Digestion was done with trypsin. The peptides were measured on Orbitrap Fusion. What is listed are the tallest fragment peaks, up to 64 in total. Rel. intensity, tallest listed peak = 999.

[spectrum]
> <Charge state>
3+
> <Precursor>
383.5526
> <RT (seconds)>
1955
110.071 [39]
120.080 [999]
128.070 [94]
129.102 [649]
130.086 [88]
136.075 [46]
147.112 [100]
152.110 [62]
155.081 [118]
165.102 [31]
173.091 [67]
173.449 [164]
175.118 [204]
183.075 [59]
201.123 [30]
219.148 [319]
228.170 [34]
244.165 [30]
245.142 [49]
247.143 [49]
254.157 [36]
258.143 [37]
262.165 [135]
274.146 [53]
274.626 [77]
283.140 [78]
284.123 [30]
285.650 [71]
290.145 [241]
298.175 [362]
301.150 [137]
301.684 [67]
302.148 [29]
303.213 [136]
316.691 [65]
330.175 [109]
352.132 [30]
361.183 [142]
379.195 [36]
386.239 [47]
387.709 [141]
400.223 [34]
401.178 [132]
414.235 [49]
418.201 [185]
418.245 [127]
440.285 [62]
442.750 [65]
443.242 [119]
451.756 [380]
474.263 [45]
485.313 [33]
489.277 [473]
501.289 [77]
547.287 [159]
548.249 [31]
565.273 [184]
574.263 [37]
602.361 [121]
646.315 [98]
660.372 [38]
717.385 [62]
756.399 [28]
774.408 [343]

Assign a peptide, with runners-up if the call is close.
1) FVKGDIADRK - 99%

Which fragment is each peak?
120.080	Imm-F
129.102	y1-H2O
130.086	y1-NH3
147.112	y1
152.110	y2++
219.148	a2
228.170	int. VK
245.142	y4++
247.143	b2
274.146	b5++
301.150	int. KGD
301.684	y5++
303.213	y2
379.195	y7-NH3++
387.709	y7++
414.235	int. KGDI
418.245	y3
442.750	y8-H2O++
443.242	y8-NH3++
451.756	y8++
489.277	y4
501.289	y9++
547.287	b5
602.361	y5
660.372	b6
717.385	y6
756.399	y7-H2O
774.408	y7

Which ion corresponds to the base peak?
For m/z 120.080, the assignment is Imm-F: the immonium ion of phenylalanine.

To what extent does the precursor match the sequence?
The computed m/z is 383.5523; the error is therefore +0.9 ppm.

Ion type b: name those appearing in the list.
b2, b5 and b6.